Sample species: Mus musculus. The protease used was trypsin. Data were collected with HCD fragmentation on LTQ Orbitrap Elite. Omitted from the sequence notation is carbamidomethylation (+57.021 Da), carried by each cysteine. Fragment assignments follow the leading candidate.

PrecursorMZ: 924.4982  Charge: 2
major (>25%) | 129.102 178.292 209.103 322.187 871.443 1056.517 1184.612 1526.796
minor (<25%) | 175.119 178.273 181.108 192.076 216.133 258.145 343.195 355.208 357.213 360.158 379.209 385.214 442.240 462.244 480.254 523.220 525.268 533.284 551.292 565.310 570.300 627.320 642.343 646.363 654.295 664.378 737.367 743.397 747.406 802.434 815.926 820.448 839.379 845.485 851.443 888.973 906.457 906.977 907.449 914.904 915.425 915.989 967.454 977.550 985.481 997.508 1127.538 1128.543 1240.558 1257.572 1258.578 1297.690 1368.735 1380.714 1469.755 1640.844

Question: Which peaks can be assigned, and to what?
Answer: 355.208 is y3 +HAK; 442.240 is y4 +S; 570.300 is y6 +GA; 627.320 is y7 +G; 871.443 is y9 +PF; 985.481 is y10 +N; 1056.517 is y11 +A; 1184.612 is y12 +K; 1297.690 is y13 +L; 1368.735 is y14 +A; 1526.796 is y16 +GT; 820.448 is y17++ +L; 888.973 is y18++ +H; 209.103 is b2 +AH; 322.187 is b3 +L; 379.209 is b4 +G; 480.254 is b5 +T; 551.292 is b6 +A; 664.378 is b7 +L; 977.550 is b10 +KAN; 815.926 is b17++; 851.443 is b18++ +A; 129.102 is y1-H2O; 462.244 is b5-H2O; 533.284 is b6-H2O; 646.363 is b7-H2O; 181.108 is a2; 915.989 is precursor-NH3++; 343.195 is int. LGTA

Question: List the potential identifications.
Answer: AHLGTALKANPFGGASHAK - almost certain, 99%

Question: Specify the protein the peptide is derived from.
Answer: Small ribosomal subunit protein uS12 (Rps23, P62267), residues 30 to 48.

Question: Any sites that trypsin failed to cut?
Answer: 1 skipped, after K8.

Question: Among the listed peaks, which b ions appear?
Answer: b2, b3, b4, b5, b6, b7, b10, b17 and b18.